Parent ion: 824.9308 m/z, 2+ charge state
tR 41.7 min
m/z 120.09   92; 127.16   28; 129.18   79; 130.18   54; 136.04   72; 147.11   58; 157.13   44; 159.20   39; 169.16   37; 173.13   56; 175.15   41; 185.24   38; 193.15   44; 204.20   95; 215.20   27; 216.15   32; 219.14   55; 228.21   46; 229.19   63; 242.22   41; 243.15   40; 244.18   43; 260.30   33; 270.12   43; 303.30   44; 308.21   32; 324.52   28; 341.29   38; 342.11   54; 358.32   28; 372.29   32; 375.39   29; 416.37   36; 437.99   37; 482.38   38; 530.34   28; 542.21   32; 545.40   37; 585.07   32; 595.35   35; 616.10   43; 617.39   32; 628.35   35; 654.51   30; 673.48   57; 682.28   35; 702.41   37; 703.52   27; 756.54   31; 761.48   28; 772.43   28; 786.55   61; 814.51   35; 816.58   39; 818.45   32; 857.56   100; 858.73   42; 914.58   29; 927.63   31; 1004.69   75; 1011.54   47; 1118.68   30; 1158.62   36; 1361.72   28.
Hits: {"SSIENNFALQELVGK": "firm, 99%"}
Chemical formula: C72H117N19O25
Calculated monoisotopic mass: 1647.8468 Da
Share of listed intensity explained: 37%
Backbone bonds with an ion: 11 of 14
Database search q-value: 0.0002
Fragment assignments: 120.09 [immonium F], 129.18 [y1-H2O], 147.11 [a2 or y1], 157.13 [b2-H2O], 175.15 [b2], 204.20 [y2], 260.30 [a3], 303.30 [y3], 416.37 [y4], 545.40 [y5], 628.35 [b6-NH3], 673.48 [y6], 772.43 [y14-H2O(2+)], 786.55 [y7], 857.56 [y8], 858.73 [y8 isotope], 1004.69 [y9], 1118.68 [y10], 1361.72 [y12]

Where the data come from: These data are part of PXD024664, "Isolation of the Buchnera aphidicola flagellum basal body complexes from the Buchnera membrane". Sample source (organism): Buchnera aphidicola str. APS (Acyrthosiphon pisum). Conditions of this sample: strain: APS (symbiont of Acyrthosiphon pisum); material: Buchnera cells isolated from pea aphids; host: Acyrthosiphon pisum line LSR1, 4th instar. The protease used was trypsin. MS/MS acquired on Orbitrap Fusion. Low-resolution MS/MS; allow 0.5 m/z on fragment masses.